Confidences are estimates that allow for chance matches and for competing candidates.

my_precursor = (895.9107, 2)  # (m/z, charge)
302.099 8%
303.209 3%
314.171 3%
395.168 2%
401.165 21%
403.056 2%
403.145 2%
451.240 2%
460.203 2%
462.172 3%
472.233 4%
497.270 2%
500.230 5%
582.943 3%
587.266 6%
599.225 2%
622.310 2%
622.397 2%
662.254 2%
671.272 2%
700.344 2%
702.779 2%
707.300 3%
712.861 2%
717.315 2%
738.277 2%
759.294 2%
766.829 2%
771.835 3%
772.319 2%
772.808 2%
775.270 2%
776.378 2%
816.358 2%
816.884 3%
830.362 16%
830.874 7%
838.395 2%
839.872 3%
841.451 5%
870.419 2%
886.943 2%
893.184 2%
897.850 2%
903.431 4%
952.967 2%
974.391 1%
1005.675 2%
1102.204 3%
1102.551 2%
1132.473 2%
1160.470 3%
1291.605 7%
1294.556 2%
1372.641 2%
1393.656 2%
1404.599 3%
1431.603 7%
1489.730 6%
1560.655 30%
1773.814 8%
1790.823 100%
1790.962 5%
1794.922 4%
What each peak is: y4 = 497.270, y11 = 1291.605, y13 = 1489.730, y15²⁺ = 838.395, b3 = 302.099, b4 = 401.165, b5 = 500.230, b6 = 587.266, b7 = 738.277, b12 = 1294.556, b13 = 1431.603, b14 = 1560.655, b15²⁺ = 830.362, y12-H2O = 1372.641, b13-H2O²⁺ = 707.300, b14-H2O²⁺ = 771.835, b14-NH3²⁺ = 772.319, int. QHE = 395.168
Interpretation: DGEVVSEATQQQHEVL with a sodium ion in place of a proton (+21.982 Da); the site is not settled
Probability: 90%
Precursor neutral mass: 1789.807 Da

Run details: This sample is of Homo sapiens origin. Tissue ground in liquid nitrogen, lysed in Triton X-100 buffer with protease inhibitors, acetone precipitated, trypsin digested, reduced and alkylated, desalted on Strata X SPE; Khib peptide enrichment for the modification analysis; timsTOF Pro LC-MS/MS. The digest was prepared with trypsin. Acquisition was done on timsTOF Pro. Fragment m/z values are singly charged equivalents where a charge could be assigned, and as recorded otherwise.